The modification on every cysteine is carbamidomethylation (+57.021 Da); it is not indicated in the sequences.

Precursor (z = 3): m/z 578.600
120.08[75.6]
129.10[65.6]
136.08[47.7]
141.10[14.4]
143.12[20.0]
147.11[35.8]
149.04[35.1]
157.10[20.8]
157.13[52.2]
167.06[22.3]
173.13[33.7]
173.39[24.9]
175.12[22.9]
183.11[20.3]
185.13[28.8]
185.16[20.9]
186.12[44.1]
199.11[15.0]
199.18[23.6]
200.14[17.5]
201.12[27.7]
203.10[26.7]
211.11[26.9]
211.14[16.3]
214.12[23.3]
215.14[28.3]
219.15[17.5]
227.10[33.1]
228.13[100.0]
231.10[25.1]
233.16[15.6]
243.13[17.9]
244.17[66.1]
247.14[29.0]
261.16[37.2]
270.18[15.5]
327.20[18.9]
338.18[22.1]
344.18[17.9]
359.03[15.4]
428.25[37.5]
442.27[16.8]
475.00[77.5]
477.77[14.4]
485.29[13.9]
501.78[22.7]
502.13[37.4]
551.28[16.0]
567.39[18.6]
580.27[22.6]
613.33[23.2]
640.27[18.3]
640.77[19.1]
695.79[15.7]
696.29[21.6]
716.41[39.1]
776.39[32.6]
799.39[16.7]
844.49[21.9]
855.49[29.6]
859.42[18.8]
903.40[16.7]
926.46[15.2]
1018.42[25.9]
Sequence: INVQFNN[Deamidated]GEHGFDNK
Conf.: strong, 95%
Molecular formula: C75H108N22O26
Monoisotopic mass: 1732.7805 Da
Cleavages seen: 8 of 14
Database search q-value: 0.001
Neutral mass: 1732.778 Da
Residues the ladder does not order: I1-N2, F5-N6, G8-H10, G11-D13
Fragment assignments:
mz,ion
228.13,b2
120.08,F immonium
129.10,y1-H2O
261.16,y2
147.11,y1
211.11,b2-NH3
1018.42,y9
580.27,y5
696.29,y12-NH3(2+) 13C
640.77,y11(2+) 13C
327.20,b3
640.27,y11(2+)
200.14,a2
903.40,y8
695.79,y12-NH3(2+)

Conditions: The digest was prepared with trypsin. Instrument and fragmentation method: Orbitrap Fusion, HCD.